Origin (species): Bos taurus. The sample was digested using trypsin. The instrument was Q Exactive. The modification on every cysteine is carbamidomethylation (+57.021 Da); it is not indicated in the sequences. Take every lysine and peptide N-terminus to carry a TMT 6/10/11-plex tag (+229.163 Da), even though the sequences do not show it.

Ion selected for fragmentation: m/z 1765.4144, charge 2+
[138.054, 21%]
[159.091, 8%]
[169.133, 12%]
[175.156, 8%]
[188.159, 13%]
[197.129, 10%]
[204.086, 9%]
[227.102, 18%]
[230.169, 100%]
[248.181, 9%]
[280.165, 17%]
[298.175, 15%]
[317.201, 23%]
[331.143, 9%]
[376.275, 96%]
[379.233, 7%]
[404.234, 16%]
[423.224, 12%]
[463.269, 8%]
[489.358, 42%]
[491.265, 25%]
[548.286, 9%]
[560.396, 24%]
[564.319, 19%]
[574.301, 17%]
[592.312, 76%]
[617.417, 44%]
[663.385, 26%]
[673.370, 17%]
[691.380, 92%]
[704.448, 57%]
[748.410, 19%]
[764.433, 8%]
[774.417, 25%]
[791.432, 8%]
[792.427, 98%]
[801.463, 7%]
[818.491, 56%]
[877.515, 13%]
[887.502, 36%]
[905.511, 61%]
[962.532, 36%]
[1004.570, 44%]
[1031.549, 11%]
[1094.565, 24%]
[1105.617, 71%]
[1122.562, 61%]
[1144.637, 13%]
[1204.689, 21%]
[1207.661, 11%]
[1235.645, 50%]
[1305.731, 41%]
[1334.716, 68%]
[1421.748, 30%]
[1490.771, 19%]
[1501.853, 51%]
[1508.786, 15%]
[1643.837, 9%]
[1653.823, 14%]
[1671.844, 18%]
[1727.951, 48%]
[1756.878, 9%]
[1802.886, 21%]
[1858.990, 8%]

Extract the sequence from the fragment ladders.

The precursor, m/z 1765.4144 with charge state 2+, has neutral mass 3528.814 Da.

Take water plus a proton (19.018) as the start and read the y series from the C-terminus:
y1 376.275: +357.257 = K(+229.16)
y2 489.358: +113.083 = L/I
y3 560.396: +71.038 = A
y4 617.417: +57.021 = G
y5 704.448: +87.031 = S
y6 818.491: +114.043 = N
y7 1004.570: +186.079 = W
y8 1105.617: +101.047 = T
y9 1204.689: +99.072 = V
y10 1305.731: +101.042 = T
y12 1501.853: +196.122 = a gap (could be P + V, in either order)
y14 1727.951: +226.098 = a gap (could be E + P, in either order)
y15 1858.990: +131.039 = M
What is left from the last y ion to MH+: 1670.83 = a gap (residues unknown)

b ladder from the N-terminus, baseline proton = 1.007:
b1 317.201: +316.194 = S with the terminal +229.16
b2 404.234: +87.033 = S
b3 491.265: +87.031 = S
b4 592.312: +101.047 = T
b5 691.380: +99.068 = V
b6 792.427: +101.047 = T
b7 905.511: +113.084 = L/I
b8 962.532: +57.021 = G
b9 1122.562: +160.030 = C(+57.02)
b10 1235.645: +113.083 = L/I
b11 1334.716: +99.071 = V
b12 1421.748: +87.032 = S
b13 1508.786: +87.038 = S
b14 1671.844: +163.058 = Y
b15 1802.886: +131.042 = M

What the steps support is SSSTVTLGCLVSSYM[gap 226.098][gap 196.122]TVTWNSGALK; they leave the rest open. Each L may be isoleucine.

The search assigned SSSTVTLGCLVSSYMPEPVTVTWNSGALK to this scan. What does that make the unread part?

Gap 226.098 -> PE (226.095)
Gap 196.122 -> PV (196.121)
Total: 3528.825 Da calculated, 3528.814 Da from the precursor.

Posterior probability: 99%
Matched peaks:
159.091: immonium W
169.133: internal-PV-28
197.129: internal-PV
227.102: internal-PE
230.169: tag ion
280.165: internal-PVT-18
298.175: internal-PVT
317.201: b1
331.143: internal-LGC
376.275: y1
404.234: b2
423.224: internal-PEPV
463.269: a3
489.358: y2
491.265: b3
560.396: y3
564.319: a4
574.301: b4-18
592.312: b4
617.417: y4
663.385: a5
673.370: b5-18
691.380: b5
704.448: y5
764.433: a6
774.417: b6-18
792.427: b6
801.463: y6-17
818.491: y6
877.515: a7
887.502: b7-18
905.511: b7
962.532: b8
1004.570: y7
1094.565: a9
1105.617: y8
1122.562: b9
1204.689: y9
1235.645: b10
1305.731: y10
1334.716: b11
1421.748: b12
1490.771: b13-18
1501.853: y12
1508.786: b13
1643.837: a14
1653.823: b14-18
1671.844: b14
1727.951: y14
1802.886: b15
1858.990: y15